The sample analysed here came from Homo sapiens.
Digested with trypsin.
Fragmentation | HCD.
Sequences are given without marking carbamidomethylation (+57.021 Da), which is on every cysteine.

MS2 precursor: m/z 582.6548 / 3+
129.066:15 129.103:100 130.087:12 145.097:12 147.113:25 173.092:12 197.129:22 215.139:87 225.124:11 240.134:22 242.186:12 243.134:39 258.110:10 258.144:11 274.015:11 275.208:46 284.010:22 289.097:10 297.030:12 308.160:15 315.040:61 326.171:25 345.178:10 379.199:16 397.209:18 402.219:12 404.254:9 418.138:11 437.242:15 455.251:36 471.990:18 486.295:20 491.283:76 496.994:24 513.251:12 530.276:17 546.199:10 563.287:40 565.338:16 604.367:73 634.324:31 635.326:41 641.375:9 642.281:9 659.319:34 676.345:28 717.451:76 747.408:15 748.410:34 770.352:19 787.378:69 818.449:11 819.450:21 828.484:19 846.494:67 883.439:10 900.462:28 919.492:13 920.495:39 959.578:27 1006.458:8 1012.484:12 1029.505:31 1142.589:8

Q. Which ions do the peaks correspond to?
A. y1-H2O at 129.103, y1-NH3 at 130.087, y1 at 147.113, internal LE-CO at 215.139, internal LE-H2O at 225.124, internal EK-H2O at 240.134, b2 at 242.186, internal LE at 243.134, internal QE at 258.110, internal EK at 258.144, y2 at 275.208, internal CQ at 289.097, internal SEK at 345.178, b3 at 402.219, y3 at 404.254, internal CQE at 418.138, y4 at 491.283, b4-NH3 at 513.251, b4 at 530.276, internal CQEQ at 546.199, b9-NH3++ at 563.287, y5 at 604.367, b5 at 659.319, y6 at 717.451, b6-NH3 at 770.352, b6 at 787.378, y7-H2O at 828.484, y7 at 846.494, b7-NH3 at 883.439, b7 at 900.462, y8 at 959.578, b8-NH3 at 1012.484, b8 at 1029.505, b9 at 1142.589

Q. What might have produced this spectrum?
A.
1. KLCQEQLELLSEKK [99%]

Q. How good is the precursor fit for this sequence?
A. The calculated m/z is 582.6537, so the error is +1.9 ppm.

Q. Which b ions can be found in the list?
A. b2, b3, b4, b5, b6, b7, b8 and b9.

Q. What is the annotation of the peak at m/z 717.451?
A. The peak at m/z 717.451 is the ion y6, which here means the last 6 residues (LLSEKK), charge 1+.

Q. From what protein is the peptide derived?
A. Caspase activity and apoptosis inhibitor 1 (CAAP1, Q9H8G2), residues 177 to 190.